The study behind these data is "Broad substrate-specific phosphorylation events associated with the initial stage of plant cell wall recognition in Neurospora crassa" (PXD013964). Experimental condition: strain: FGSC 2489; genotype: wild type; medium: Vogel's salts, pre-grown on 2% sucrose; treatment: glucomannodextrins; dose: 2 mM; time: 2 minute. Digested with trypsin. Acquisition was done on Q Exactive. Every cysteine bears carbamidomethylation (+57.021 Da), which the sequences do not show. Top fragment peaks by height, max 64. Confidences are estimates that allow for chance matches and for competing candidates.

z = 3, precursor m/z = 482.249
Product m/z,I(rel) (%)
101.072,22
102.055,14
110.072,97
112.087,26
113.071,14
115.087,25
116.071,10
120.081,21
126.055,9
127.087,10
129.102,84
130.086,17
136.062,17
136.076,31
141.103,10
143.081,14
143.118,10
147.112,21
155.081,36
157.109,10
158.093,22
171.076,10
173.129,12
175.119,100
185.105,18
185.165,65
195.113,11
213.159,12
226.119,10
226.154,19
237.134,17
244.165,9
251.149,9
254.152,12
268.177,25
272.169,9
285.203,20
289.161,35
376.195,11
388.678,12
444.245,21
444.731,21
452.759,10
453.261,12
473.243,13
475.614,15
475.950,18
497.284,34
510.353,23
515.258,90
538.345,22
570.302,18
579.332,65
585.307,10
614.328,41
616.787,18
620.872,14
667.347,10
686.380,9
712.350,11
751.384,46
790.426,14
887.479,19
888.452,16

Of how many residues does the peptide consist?
Residue count: 12.

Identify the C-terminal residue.
Arginine, R.

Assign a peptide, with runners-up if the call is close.
VLNTEHHVPENR 0.99

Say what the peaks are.
175.119 is y1+; 110.072 is imm H; 515.258 is y4+; 185.165 is a2+; 751.384 is y6+; 614.328 is y5+; 289.161 is y2+; 112.087 is imm R-NH3; 158.093 is y1-NH3+; 444.731 is y7++; 616.787 is y10++; 888.452 is y7+; 102.055 is imm E; 213.159 is b2+; 376.195 is y6++; 157.109 is y1-H2O+

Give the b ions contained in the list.
b2.